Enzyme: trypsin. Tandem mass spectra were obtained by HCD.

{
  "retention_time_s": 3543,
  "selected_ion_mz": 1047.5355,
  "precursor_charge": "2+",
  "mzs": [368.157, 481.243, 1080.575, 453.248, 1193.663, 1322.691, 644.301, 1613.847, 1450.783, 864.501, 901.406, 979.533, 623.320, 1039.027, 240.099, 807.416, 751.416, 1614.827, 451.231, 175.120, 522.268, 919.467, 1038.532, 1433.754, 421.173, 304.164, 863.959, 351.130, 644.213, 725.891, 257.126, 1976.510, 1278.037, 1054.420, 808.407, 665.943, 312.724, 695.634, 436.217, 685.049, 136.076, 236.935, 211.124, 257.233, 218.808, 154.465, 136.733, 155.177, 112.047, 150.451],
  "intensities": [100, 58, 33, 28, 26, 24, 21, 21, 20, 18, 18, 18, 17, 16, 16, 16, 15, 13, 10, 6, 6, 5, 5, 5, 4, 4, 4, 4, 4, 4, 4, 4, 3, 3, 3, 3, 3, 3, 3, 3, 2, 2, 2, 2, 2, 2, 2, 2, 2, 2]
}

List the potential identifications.
#1 (pyro)-QQQIYQELTDLKTAFER, 99%

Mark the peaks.
136.08: Imm-Y, 175.12: y1+, 240.10: b2+, 257.13: internal QQ, 304.16: y2+, 351.13: b3-NH3+, 368.16: b3+, 421.17: internal YQE, 451.23: y3+, 453.25: a4+, 481.24: b4+, 522.27: y4+, 623.32: y5+, 644.30: b5+, 725.89: y12++, 751.42: y6+, 807.42: y13++, 863.96: y14++, 864.50: y7+, 901.41: b7+, 919.47: y15-NH3++, 979.53: y8+, 1038.53: parent-H2O++, 1039.03: parent-NH3++, 1080.58: y9+, 1193.66: y10+, 1322.69: y11+, 1433.75: y12-NH3+, 1450.78: y12+, 1613.85: y13+